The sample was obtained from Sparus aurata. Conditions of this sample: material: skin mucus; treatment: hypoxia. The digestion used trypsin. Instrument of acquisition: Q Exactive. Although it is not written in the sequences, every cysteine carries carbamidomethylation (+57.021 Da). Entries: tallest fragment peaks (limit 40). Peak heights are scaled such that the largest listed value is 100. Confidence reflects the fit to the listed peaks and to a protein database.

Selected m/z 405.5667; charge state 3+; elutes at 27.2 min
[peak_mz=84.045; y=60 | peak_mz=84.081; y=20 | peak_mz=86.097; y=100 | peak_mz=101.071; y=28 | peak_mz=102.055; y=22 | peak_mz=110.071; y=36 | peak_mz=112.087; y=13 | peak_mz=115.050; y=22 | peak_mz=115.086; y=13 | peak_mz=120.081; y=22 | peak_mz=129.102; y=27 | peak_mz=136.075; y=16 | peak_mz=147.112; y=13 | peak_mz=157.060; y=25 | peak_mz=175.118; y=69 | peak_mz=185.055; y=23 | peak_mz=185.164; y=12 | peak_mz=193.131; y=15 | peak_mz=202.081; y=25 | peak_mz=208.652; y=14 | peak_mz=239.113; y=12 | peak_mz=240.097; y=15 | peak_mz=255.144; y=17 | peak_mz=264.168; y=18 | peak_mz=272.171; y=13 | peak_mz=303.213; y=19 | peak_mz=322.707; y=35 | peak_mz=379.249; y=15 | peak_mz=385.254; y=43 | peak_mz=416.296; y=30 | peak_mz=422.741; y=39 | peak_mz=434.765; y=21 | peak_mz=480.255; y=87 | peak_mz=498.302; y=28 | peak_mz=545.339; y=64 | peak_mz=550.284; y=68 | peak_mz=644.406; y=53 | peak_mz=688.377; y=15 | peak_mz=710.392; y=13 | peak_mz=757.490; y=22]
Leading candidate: SNQQIVEIKR, 0.99
Chemical formula: C51H91N17O17 | Precursor mass error: +0.3 ppm | Matched intensity: 56% | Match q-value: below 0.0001 | Residues the ladder does not order: S1-N2
Fragment matches: imm E-H2O = 84.045; imm K-NH3 = 84.081; imm L/I = 86.097; imm Q = 101.071; imm E = 102.055; imm R-NH3 = 112.087; y1 = 175.118; b2-NH3 = 185.055; b2 = 202.081; y3²⁺ = 208.652; y4-H2O²⁺ = 264.168; y2 = 303.213; y5²⁺ = 322.707; y6²⁺ = 379.249; y3 = 416.296; y7-NH3²⁺ = 434.765; y8-H2O²⁺ = 498.302; y4 = 545.339; y5 = 644.406; y6 = 757.490